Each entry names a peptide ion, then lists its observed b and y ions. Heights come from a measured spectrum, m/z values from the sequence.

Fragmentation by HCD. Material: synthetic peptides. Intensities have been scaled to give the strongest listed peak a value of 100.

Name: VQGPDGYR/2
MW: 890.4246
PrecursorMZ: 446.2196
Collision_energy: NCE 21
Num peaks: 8
228.134 41 b2
285.156 5 b3
332.656 2 y6^2
395.204 5 y3
396.685 14 y7^2
607.283 8 y5
664.305 100 y6
792.363 3 y7

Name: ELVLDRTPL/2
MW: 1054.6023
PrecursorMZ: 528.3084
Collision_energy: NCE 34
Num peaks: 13
229.155 30 y2
243.134 45 b2
330.202 2 y3
342.202 10 b3
357.711 5 y6^2
407.245 7 y7^2
486.303 16 y4
601.330 68 y5
714.414 100 y6
726.414 2 b6
813.483 54 y7
827.462 5 b7
926.567 1 y8

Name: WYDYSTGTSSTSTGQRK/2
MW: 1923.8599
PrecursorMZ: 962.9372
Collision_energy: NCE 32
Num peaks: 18
350.150 31 b2
465.177 88 b3
488.294 12 y4
605.805 6 y12^2
649.321 19 y13^2
676.374 12 y6
730.852 50 y14^2
777.421 25 y7
788.366 62 y15^2
864.453 25 y8
869.898 31 y16^2
951.485 62 y9
1052.533 25 y10
1109.555 100 y11
1210.602 69 y12
1297.634 75 y13
1460.698 25 y14
1575.724 31 y15

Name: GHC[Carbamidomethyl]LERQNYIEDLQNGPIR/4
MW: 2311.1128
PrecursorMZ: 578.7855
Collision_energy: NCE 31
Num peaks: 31
175.119 17 y1
178.063 7 b3^2
193.132 5 y3^2
195.088 31 b2
221.642 2 y4^2
278.664 2 y5^2
288.203 6 y2
342.693 3 y6^2
355.118 10 b3
385.256 19 y3
441.206 3 b7^2
442.277 48 y4
468.202 4 b4
498.227 35 b8^2
556.320 100 y5
579.759 86 b9^2
597.245 2 b5
636.301 34 b10^2
643.295 1 b16^3
684.379 25 y6
700.822 21 b11^2
753.346 3 b6
758.336 97 b12^2
814.878 10 b13^2
878.907 2 b14^2
881.405 3 b7
912.490 2 y8
964.439 3 b16^2
995.448 6 b8
1158.511 5 b9
1271.595 2 b10

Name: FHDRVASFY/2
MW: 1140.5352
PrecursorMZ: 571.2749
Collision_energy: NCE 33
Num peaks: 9
182.081 100 y1
278.635 11 b4^2
285.135 43 b2
328.169 9 b5^2
329.150 20 y2
363.688 17 b6^2
407.204 29 b7^2
497.741 21 y8^2
556.263 17 b4

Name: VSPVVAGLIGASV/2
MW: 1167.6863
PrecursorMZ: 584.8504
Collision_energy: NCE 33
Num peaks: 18
118.086 22 y1
187.108 31 b2
205.118 100 y2
276.155 6 y3
284.160 16 b3
333.177 10 y4
383.229 31 b4
446.261 19 y5
482.297 14 b5
553.334 11 b6
559.345 3 y6
610.356 11 b7
616.366 4 y7
687.404 4 y8
723.440 21 b8
836.524 5 b9
893.545 8 b10
964.583 3 b11

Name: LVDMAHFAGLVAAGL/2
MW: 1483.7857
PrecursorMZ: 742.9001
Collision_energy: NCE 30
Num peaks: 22
132.102 28 y1
189.123 72 y2
213.160 10 b2
260.160 29 y3
328.187 7 b3
331.198 18 y4
430.266 5 y5
471.729 14 b9^2
528.271 33 b10^2
530.264 2 b5
577.805 20 b11^2
613.324 7 b12^2
667.323 14 b6
814.392 16 b7
885.429 17 b8
942.450 48 b9
1055.534 100 b10
1154.603 43 b11
1225.640 22 b12
1272.641 2 y13
1296.677 6 b13
1353.698 4 b14

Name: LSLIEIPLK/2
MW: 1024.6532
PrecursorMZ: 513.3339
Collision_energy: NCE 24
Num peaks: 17
147.113 6 y1
201.123 100 b2
260.197 2 y2
314.207 27 b3
356.734 3 y6^2
357.250 41 y3
413.276 70 y7^2
427.292 15 b4
456.792 9 y8^2
470.334 23 y4
556.334 9 b5
599.376 82 y5
669.418 4 b6
712.460 84 y6
825.544 84 y7
879.555 1 b8
912.576 52 y8

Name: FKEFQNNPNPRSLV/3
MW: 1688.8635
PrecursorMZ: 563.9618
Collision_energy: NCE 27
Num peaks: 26
118.086 10 y1
231.170 4 y2
276.171 9 b2
276.644 1 b4^2
286.182 6 y5^2
391.730 78 y7^2
397.695 4 b6^2
405.213 5 b3
448.751 3 y8^2
454.717 15 b7^2
474.303 3 y4
503.243 3 b8^2
505.773 1 y9^2
552.282 10 b4
560.265 4 b9^2
571.356 100 y5
680.340 7 b5
685.399 17 y6
730.357 4 b12^2
771.905 2 y13^2
782.452 78 y7
786.900 9 b13^2
794.383 10 b6
908.426 29 b7
1010.538 2 y9
1119.522 2 b9

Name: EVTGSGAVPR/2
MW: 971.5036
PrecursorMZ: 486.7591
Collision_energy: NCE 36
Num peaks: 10
175.119 13 y1
229.118 14 b2
272.172 39 y2
293.669 1 y6^2
371.240 15 y3
442.277 14 y4
499.299 52 y5
586.331 37 y6
643.352 64 y7
744.400 100 y8

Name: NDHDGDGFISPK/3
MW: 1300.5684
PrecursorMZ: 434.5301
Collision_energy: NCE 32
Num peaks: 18
147.113 25 y1
222.644 5 y4^2
244.166 100 y2
296.179 2 y5^2
331.198 85 y3
367.136 6 b3
444.282 55 y4
482.163 11 b4
536.757 1 y10^2
539.184 5 b5
591.350 6 y5
594.270 1 y11^2
648.372 7 y6
654.211 8 b6
711.233 30 b7
820.420 2 y8
858.301 8 b8
935.447 2 y9

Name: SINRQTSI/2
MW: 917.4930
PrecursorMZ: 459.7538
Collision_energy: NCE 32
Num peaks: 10
132.102 20 y1
201.123 23 b2
219.134 19 y2
416.238 3 y7^2
471.267 11 b4
599.326 13 b5
604.341 7 y5
700.374 24 b6
718.384 100 y6
787.406 20 b7

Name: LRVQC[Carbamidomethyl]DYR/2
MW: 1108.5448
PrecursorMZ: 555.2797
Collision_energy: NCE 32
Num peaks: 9
175.119 6 y1
270.192 2 b2
338.182 100 y2
497.319 2 b4
613.240 2 y4
741.298 3 y5
772.377 74 b6
840.367 7 y6
935.440 2 b7